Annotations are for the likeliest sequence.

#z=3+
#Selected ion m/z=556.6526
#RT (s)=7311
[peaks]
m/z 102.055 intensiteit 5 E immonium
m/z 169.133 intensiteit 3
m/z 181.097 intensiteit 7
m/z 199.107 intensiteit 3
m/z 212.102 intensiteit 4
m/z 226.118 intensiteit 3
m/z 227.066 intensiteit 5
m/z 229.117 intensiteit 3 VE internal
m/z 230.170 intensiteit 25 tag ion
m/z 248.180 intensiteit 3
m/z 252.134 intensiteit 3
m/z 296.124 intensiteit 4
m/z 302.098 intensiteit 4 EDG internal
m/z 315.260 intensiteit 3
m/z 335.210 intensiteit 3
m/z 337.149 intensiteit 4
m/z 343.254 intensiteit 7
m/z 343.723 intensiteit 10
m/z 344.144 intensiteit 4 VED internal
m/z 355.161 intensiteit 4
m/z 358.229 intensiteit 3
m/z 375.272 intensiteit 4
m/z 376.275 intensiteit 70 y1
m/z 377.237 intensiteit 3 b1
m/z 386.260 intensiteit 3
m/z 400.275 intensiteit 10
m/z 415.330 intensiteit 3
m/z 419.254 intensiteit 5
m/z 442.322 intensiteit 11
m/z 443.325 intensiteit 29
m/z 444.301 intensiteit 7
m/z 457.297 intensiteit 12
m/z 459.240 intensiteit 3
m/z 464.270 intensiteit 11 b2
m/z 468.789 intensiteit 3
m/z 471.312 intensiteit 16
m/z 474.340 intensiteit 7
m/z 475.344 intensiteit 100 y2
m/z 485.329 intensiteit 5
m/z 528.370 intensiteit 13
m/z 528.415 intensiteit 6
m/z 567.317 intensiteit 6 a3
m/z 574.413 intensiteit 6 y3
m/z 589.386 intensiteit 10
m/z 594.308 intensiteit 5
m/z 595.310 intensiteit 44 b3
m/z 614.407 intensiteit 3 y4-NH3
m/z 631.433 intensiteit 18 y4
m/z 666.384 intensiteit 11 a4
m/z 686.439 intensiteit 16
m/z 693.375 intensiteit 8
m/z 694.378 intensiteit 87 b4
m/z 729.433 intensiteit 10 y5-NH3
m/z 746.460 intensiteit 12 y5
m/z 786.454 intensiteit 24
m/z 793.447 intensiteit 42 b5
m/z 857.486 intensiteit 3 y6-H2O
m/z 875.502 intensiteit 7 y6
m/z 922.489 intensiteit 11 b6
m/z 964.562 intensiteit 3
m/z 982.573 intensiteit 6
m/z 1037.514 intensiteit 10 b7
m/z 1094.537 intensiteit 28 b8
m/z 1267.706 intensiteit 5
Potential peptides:
  [+229.1629]-FSMVVEDGVVK[+229.1629]: very strong, 99%
Chemical formula: C70[13C]8H128N14[15N]2O21S
Calculated mass: 1666.9370 Da
Mass error: -0.6 ppm
Intensity explained: 65%
Cleavages seen: 10 of 10
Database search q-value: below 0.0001
Protein: Peroxiredoxin-5 (A0ABI7YRC6)
Organism: Felis catus
Neutral mass: 1666.936 Da
Stretches of unproven order: none

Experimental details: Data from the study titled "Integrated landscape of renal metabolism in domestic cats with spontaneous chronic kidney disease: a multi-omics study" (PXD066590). Taxon: Felis catus. Conditions of this sample: material: kidney medulla. Digestion enzyme: trypsin. MS used: Orbitrap Fusion Lumos.